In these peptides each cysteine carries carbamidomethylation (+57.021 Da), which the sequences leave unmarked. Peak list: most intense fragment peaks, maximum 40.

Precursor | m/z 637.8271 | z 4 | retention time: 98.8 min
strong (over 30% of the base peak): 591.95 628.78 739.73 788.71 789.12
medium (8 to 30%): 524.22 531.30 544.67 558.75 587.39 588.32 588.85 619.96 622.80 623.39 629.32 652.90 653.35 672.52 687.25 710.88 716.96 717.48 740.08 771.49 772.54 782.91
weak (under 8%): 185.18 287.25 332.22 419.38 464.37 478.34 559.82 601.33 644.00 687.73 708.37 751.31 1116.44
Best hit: ALFSDMGSHGLQEGAPLVHPLFPK
Match probability: 0.90
Cleavages seen: 10 of 23
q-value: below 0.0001
Protein: Phytanoyl-CoA dioxygenase (AB1Y20_022965, A0AB34JEU7)
Location: 305-328
Assigned peaks: 185.18 b2, 332.22 b3, 478.34 y13 3+, 524.22 y9 2+, 558.75 b11 2+, 588.32 y11 2+, 601.33 y5, 622.80 b12 2+, 628.78 y18 3+, 652.90 y12 2+, 672.52 y19 3+, 687.25 b13 2+, 710.88 y20 3+, 716.96 y13 2+, 739.73 y21 3+, 751.31 b15 2+, 788.71 y22 3+, 1116.44 b11

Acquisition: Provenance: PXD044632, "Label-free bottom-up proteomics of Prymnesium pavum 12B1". Sample source (organism): Prymnesium parvum. Conditions of this sample: strain: 12B1; material: lyophilized cell pellet; extract: tryptic peptides (urea/SDS lysate). Digestion was done with trypsin. Mass spectrometer: Orbitrap Fusion. Fragmentation method: CID. Low-resolution MS/MS; allow 0.5 m/z on fragment masses.